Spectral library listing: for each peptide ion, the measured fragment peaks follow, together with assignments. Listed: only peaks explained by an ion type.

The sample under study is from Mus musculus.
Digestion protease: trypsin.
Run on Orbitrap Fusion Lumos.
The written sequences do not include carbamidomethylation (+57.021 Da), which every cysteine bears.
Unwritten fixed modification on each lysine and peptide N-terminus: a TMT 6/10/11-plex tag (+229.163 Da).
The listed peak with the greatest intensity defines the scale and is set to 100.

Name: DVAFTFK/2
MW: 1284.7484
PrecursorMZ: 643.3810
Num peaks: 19
120.080 8 imm F
230.170 100 tag ion
345.197 72 b1
376.275 42 y1
416.270 34 a2
444.265 54 b2
487.307 7 a3
515.302 53 b3
523.344 26 y2
624.391 22 y3
634.377 13 precursor-18^2
662.371 35 b4
735.424 12 a5
745.408 14 b5-18
763.419 31 b5
771.458 23 y4
842.497 29 y5
910.490 9 b6
941.565 27 y6
Match confidence: confident, 99%

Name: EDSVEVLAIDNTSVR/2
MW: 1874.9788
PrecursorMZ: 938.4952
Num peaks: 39
175.118 30 y1
187.107 6 int SV
230.169 39 tag ion
257.159 5 y2-17
274.186 7 y2
300.154 5 int AID
316.148 5 int SVE
331.217 19 a1
359.212 28 b1
462.266 5 y4
474.238 69 b2
533.276 11 a3
558.298 9 y5-18
561.270 29 b3
576.308 100 y5
632.343 14 a4
660.338 21 b4
691.336 9 y6
761.385 16 a5
771.370 5 b5-18
789.381 87 b5
804.418 7 y7
860.457 10 a6
870.438 5 b6-18
875.456 15 y8
888.449 66 b6
929.491 11 precursor-18^2
988.539 20 y9
1001.533 40 b7
1069.591 6 y10-18
1072.567 25 b8
1087.608 21 y10
1185.650 8 b9
1216.651 20 y11
1300.680 10 b10
1315.714 8 y12
1402.751 40 y13
1500.753 6 y14-17
1517.777 20 y14
Match confidence: confident, 99%